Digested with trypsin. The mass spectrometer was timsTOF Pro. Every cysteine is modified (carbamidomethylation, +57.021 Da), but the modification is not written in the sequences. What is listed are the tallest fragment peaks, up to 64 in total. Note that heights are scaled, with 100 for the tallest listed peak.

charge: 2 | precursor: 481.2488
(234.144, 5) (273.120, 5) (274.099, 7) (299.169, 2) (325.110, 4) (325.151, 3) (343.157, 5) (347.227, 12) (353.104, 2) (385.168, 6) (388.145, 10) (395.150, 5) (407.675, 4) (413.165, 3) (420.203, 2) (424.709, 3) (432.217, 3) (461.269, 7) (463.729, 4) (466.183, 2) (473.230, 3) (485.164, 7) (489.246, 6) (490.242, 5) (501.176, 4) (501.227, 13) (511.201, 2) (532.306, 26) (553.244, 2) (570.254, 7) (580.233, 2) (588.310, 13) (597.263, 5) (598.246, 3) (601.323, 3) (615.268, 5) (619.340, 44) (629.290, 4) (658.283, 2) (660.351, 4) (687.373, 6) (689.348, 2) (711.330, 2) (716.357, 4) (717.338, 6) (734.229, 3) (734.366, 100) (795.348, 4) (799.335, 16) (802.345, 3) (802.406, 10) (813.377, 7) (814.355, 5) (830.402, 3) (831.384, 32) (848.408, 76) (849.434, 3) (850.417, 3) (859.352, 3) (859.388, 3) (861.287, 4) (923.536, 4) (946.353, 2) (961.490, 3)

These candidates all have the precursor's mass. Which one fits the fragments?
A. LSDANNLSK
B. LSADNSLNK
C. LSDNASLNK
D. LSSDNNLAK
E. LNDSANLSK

Answer: E (LNDSANLSK). A count of matched b and y ions gives 7 for A, 4 for B, 5 for C, 2 for D and 11 for E.

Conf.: confident, 99%
Annotation: y2 234.144, internal SAN 273.120, internal DSA 274.099, internal ANL 299.169, b3-H2O 325.151, b3 343.157, y3 347.227, internal NDSA 388.145, b4-NH3 413.165, y8^2 424.709, y4 461.269, a5 473.230, b5 501.227, y5 532.306, b6-H2O 597.263, b6-NH3 598.246, y6-H2O 601.323, b6 615.268, y6 619.340, b7-NH3 711.330, y7-H2O 716.357, y7-NH3 717.338, y7 734.366, y8-H2O 830.402, y8-NH3 831.384, y8 848.408, prec 961.490